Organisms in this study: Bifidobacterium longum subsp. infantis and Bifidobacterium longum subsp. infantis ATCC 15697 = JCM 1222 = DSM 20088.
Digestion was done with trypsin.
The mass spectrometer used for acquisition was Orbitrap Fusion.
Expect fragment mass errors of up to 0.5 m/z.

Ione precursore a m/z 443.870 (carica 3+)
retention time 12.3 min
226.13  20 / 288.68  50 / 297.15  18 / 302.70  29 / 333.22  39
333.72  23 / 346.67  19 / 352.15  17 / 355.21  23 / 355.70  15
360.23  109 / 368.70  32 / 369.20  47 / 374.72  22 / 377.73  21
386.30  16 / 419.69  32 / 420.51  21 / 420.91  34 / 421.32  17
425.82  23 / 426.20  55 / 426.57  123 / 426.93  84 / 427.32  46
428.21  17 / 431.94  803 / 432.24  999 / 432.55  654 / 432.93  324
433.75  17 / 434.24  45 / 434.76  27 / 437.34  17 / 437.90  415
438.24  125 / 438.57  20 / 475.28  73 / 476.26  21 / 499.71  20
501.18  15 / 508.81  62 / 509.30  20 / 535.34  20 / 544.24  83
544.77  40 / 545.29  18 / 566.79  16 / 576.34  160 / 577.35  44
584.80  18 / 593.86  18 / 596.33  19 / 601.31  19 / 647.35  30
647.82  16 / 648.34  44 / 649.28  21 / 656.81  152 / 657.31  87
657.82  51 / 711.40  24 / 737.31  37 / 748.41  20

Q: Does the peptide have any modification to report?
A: No, none.

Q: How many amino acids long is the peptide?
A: 12 residues.

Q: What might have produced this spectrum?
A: QNAMHTATDNAR (0.99)

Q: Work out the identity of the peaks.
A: 226.13: b2-NH3; 360.23: y3; 374.72: y7++; 377.73: b7++; 437.90: prec-H2O+++; 475.28: y4; 476.26: y4 13C; 508.81: y9++; 544.24: y10++; 576.34: y5; 577.35: y5 13C; 647.35: y6

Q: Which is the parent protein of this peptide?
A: ATP synthase gamma chain (atpG, B7GTZ2, Bifidobacterium longum), residues 259 to 270.

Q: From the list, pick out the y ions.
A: y3, y4, y5, y6, y7, y9 and y10.